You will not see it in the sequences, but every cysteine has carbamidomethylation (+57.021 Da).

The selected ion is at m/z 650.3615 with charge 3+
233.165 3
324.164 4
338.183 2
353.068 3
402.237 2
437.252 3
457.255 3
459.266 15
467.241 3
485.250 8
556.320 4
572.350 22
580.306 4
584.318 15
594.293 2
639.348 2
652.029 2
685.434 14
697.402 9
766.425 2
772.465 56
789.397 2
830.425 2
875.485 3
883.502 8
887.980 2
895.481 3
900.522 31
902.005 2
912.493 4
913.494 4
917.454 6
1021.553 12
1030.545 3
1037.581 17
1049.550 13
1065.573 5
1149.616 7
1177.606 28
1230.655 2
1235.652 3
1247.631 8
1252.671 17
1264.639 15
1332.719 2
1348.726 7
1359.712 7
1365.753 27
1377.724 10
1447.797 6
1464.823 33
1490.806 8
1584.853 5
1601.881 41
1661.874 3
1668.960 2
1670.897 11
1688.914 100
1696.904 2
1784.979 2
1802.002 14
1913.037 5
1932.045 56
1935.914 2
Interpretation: FLSHVISQHQSLLGNIR
ID confidence: firm, 99%
Mods: none; Molecular formula: C87H141N27O24; Calculated mass: 1948.0643 Da; Cleavages seen: 14 of 16; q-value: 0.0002; Specificity: one end was not made by the enzyme; Stretches of unproven order: S7-Q8, G14-N15
Ions assigned:
* 1688.91 = y15
* 772.47 = y7
* 1601.88 = y14
* 1464.82 = y13
* 900.52 = y8
* 1177.61 = b10
* 1365.75 = y12
* 572.35 = y5
* 1252.67 = y11
* 1037.58 = y9
* 459.27 = y4
* 1264.64 = b11
* 584.32 = b5
* 685.43 = y6
* 1802.00 = y16
* 1049.55 = b9
* 1021.55 = a9
* 1670.90 = y15-18
* 1377.72 = b12
* 697.40 = b6
* 883.50 = y8-17
* 485.25 = b4
* 1490.81 = b13
* 1149.62 = a10
* 1348.73 = y12-17
* 1359.71 = b12-18
* 1447.80 = y13-17
* 1584.85 = y14-17
* 913.49 = b8 iso1
* 556.32 = a5
* 912.49 = b8
* 324.16 = int. SHV
* 580.31 = b10-18^2
* 233.17 = a2
* 1661.87 = b15
* 437.25 = int. LSHV
* 457.26 = a4
* 467.24 = b4-18
* 1235.65 = y11-17
* 766.43 = b7-18
* 887.98 = b16^2
* 1784.98 = y16-17
* 338.18 = int. LSH

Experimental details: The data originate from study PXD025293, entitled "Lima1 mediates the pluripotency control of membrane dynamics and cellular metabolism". Taxonomy: Mus musculus. Conditions of this sample: treatment: proximity-dependent biotinylation of Lima1 interactors; extract: anti-biotin antibody enrichment of biotinylated peptides. The digesting enzyme was trypsin. Source instrument: timsTOF Pro. Where isotope peaks gave a fragment's charge, it was converted to its singly charged m/z.